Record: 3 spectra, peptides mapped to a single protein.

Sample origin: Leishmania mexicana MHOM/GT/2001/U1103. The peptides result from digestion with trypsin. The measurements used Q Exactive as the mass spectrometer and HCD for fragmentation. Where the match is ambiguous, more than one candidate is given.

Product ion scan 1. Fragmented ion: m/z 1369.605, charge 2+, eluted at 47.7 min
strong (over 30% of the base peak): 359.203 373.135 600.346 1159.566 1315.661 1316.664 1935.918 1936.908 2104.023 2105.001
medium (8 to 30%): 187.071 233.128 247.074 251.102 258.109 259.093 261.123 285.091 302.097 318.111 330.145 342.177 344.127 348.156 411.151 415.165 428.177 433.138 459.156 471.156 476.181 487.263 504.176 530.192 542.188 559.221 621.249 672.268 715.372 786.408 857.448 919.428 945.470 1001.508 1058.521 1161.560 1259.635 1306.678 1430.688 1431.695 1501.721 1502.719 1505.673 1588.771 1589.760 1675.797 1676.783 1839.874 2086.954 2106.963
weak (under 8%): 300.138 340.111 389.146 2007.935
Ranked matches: {"MDADAMPAPYSSADGVTGGSAADIQPSR": 0.99}
Assignments:
* 359.203 = y3 +PSR
* 487.263 = y4 +Q
* 600.346 = y5 +I
* 715.372 = y6 +D
* 786.408 = y7 +A
* 857.448 = y8 +A
* 1001.508 = y10 +GS
* 1058.521 = y11 +G
* 1159.566 = y12 +T
* 1315.661 = y14 +GV
* 1430.688 = y15 +D
* 1501.721 = y16 +A
* 1588.771 = y17 +S
* 1675.797 = y18 +S
* 1935.918 = y20 +PY
* 247.074 = b2 +MD
* 318.111 = b3 +A
* 433.138 = b4 +D
* 504.176 = b5 +A
* 342.177 = y3-NH3
* 2086.954 = y22-NH3
* 476.181 = a5
* 187.071 = int DA
* 233.128 = int PY-CO
* 251.102 = int YS
* 258.109 = int ADA
* 261.123 = int PY
* 300.138 = int AMP
* 302.097 = int DAD
* 330.145 = int PYS-H2O
* 348.156 = int PYS
* 373.135 = int DADA
* 389.146 = int ADAM
* 415.165 = int DAMP
* 621.249 = int PYSSAD
* 1316.664 = y14 M+1
* 1431.695 = y15 M+1
* 1502.719 = y16 M+1
* 1936.908 = y20 M+1

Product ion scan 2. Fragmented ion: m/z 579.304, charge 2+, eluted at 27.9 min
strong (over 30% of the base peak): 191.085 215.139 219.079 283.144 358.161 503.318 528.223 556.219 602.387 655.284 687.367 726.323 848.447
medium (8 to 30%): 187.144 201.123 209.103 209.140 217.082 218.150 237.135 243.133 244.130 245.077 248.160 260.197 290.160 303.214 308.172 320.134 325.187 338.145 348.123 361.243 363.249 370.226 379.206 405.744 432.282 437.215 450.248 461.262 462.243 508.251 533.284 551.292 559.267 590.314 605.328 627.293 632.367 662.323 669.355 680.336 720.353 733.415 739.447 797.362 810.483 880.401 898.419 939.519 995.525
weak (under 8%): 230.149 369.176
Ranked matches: {"SMEAHVAATLK": 0.99}
Assignments:
* 260.197 = y2 +LK
* 361.243 = y3 +T
* 432.282 = y4 +A
* 503.318 = y5 +A
* 602.387 = y6 +V
* 739.447 = y7 +H
* 370.226 = y7++
* 810.483 = y8 +A
* 405.744 = y8++
* 939.519 = y9 +E
* 219.079 = b2 +SM
* 348.123 = b3 +E
* 556.219 = b5 +AH
* 655.284 = b6 +V
* 726.323 = b7 +A
* 797.362 = b8 +A
* 461.262 = y9-H2O++
* 880.401 = b9-H2O
* 191.085 = a2
* 528.223 = a5
* 627.293 = a6
* 187.144 = int TL-CO
* 209.103 = int AH
* 209.140 = int HV-CO
* 215.139 = int TL
* 237.135 = int HV
* 244.130 = int AAT
* 308.172 = int AHV
* 320.134 = int EAH-H2O
* 338.145 = int EAH
* 379.206 = int AHVA
* 437.215 = int EAHV

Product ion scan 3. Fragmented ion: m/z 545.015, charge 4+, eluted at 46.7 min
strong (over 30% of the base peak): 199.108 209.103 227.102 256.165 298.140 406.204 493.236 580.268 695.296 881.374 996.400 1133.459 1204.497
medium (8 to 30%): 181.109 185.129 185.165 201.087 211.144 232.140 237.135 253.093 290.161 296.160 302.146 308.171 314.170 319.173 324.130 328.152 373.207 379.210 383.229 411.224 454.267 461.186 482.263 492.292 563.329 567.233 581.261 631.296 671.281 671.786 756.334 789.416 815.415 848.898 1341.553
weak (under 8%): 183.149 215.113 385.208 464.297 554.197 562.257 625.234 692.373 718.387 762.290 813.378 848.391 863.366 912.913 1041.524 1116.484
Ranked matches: {"AALPEALAVHAHDWDSSSSGR": 0.99}
Assignments:
* 232.140 = y2 +GR
* 319.173 = y3 +S
* 406.204 = y4 +S
* 493.236 = y5 +S
* 580.268 = y6 +S
* 695.296 = y7 +D
* 881.374 = y8 +W
* 996.400 = y9 +D
* 1133.459 = y10 +H
* 567.233 = y10++
* 1204.497 = y11 +A
* 1341.553 = y12 +H
* 671.281 = y12++
* 756.334 = y14++ +AV
* 848.391 = y16++ +AL
* 912.913 = y17++ +E
* 256.165 = b3 +AAL
* 482.263 = b5 +PE
* 215.113 = y2-NH3
* 302.146 = y3-NH3
* 562.257 = y6-H2O
* 863.366 = y8-H2O
* 454.267 = a5
* 181.109 = int HA-CO
* 183.149 = int LP-CO
* 185.129 = int AL
* 199.108 = int PE-CO
* 201.087 = int EA
* 209.103 = int HA
* 211.144 = int LP
* 227.102 = int PE
* 237.135 = int VH
* 253.093 = int HD
* 296.160 = int EAL-H2O
* 298.140 = int PEA
* 308.171 = int AVH
* 314.170 = int EAL
* 324.130 = int AHD
* 379.210 = int AVHA
* 385.208 = int EALA
* 411.224 = int ALPE
* 461.186 = int HAHD
* 554.197 = int HDWD
* 671.786 = y12++ M+1
* 848.898 = y16++ M+1

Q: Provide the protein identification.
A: Uncharacterized protein (LMXM_15_0260, E9AQ27).

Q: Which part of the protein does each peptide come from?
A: SMEAHVAATLK (185-195), AALPEALAVHAHDWDSSSSGR (313-333), MDADAMPAPYSSADGVTGGSAADIQPSR (429-456).

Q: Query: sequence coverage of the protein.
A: Coverage 12% (60/480 residues).